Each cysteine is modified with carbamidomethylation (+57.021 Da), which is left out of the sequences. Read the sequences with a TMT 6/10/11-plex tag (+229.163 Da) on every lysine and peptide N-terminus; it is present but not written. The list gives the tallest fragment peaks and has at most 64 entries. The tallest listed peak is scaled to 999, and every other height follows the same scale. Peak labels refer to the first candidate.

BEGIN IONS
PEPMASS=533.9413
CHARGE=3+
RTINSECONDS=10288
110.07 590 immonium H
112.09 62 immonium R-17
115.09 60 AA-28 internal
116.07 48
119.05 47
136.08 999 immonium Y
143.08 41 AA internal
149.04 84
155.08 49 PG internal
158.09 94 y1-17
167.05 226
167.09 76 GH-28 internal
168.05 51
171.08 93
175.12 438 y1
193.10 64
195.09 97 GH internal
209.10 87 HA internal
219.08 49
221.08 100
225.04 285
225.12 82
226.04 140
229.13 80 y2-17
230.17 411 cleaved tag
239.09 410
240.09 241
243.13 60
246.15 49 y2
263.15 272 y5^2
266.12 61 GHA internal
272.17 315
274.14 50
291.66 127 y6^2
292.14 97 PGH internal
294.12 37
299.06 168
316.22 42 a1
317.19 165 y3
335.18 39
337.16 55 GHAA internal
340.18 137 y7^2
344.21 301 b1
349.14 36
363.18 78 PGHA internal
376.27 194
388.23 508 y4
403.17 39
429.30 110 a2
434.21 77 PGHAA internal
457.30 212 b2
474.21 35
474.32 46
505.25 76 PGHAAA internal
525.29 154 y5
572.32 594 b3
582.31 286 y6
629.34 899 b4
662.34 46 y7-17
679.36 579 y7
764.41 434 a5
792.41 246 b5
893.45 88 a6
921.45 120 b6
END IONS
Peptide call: NLDGYEPGHAAAR
Estimated probability: 0.99
Modifications: only the fixed ones | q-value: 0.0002 | From protein: Flagellar associated protein (CHLRE_12g536600v5, A0A2K3D574) | Location: 348-360 | Order not shown by the fragments: none

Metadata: The analysed material came from Chlamydomonas reinhardtii. Recorded for this sample: method: TMT 6-plex, Q Exactive Plus. Enzyme used for proteolysis: trypsin. The technique used to fragment the peptides was HCD.